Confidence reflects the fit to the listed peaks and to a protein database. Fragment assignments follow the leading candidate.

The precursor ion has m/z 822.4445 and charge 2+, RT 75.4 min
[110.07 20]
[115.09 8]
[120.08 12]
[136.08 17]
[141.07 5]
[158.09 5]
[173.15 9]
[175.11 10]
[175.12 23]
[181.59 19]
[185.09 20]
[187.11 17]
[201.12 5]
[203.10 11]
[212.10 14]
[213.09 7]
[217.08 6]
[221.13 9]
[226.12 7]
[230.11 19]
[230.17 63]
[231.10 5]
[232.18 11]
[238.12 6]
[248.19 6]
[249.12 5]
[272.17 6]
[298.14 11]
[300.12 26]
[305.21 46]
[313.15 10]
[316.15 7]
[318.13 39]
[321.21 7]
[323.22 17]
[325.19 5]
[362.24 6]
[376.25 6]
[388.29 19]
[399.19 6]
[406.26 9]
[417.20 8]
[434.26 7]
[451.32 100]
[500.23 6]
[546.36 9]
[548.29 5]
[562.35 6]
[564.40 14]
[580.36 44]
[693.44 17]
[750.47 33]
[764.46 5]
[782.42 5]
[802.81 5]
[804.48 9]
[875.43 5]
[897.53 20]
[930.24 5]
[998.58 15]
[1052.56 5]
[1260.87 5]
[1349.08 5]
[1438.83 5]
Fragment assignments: 120.08 -> imm F, 175.11 -> a2, 185.09 -> b2-H2O, 201.12 -> int(VT), 203.10 -> b2, 212.10 -> int(TQ-H2O), 217.08 -> int(TD), 221.13 -> int(TF-CO), 230.11 -> int(TQ), 249.12 -> int(TF), 298.14 -> int(TDV-H2O), 300.12 -> b3-H2O, 305.21 -> cleaved tag, 316.15 -> int(TDV), 318.13 -> b3, 399.19 -> b4-H2O, 417.20 -> b4, 451.32 -> y1, 500.23 -> b5-H2O, 562.35 -> y2-H2O, 580.36 -> y2, 693.44 -> y3, 750.47 -> y4, 897.53 -> y5, 998.58 -> y6
Top hit: TTDVTQTFGIEK[+304.2071]
Match confidence: 99%
Could also be: nothing close
PTMs: a TMTpro tag on K12 | Theoretical neutral mass: 1642.8739 Da | Backbone bonds with an ion: 9 of 11 | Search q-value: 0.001 | Organism: Mus musculus | Neutral mass: 1642.874 Da | Residues whose order the peaks leave open: T5-Q6

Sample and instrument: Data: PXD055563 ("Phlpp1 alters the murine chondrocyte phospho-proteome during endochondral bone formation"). Source organism: Mus musculus. The sample: material: chondrocytes; extract: total protein (unenriched); fraction: 06. Digest: trypsin. Analysis was carried out on Orbitrap Fusion Lumos.